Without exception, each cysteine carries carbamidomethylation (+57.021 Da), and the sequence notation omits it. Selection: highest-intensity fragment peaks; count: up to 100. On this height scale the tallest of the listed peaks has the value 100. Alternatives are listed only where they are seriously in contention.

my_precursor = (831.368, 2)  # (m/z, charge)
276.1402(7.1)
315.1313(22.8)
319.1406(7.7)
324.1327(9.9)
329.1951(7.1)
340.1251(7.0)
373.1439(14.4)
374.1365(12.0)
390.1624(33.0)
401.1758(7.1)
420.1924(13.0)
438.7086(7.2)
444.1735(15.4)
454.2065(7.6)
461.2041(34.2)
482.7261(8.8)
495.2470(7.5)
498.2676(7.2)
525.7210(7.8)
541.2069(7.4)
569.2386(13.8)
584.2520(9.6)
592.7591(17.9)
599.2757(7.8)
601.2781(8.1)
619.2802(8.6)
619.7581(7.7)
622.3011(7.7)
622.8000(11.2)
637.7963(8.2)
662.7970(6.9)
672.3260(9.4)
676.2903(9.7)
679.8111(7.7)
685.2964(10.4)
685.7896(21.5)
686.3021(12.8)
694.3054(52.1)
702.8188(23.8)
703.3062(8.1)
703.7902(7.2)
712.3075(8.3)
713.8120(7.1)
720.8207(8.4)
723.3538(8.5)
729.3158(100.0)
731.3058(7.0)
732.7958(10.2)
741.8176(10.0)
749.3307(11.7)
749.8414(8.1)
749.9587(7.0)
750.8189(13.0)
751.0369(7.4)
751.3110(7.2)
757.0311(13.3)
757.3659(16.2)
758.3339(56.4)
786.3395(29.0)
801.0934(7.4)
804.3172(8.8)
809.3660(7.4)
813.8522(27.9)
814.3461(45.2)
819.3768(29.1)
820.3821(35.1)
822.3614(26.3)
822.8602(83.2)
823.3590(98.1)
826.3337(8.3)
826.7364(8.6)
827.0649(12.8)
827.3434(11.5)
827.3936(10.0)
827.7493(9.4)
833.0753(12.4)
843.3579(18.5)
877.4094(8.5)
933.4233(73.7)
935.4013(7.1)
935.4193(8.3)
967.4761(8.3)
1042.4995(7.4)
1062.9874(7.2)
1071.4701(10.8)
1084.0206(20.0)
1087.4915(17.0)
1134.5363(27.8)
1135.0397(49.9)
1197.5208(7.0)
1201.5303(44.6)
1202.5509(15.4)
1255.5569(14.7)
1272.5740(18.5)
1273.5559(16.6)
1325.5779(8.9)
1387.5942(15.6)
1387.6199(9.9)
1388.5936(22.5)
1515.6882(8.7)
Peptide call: no reliable match
Precursor neutral mass: 1660.721 Da

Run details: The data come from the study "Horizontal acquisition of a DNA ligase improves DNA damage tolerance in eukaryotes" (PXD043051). The biological source of the sample is Adineta vaga. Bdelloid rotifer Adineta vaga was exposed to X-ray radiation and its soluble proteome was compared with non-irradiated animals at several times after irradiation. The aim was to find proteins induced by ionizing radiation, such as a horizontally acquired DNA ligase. The sample: material: whole animal soluble protein extract. The protease used was trypsin. The measurements were made on timsTOF Pro.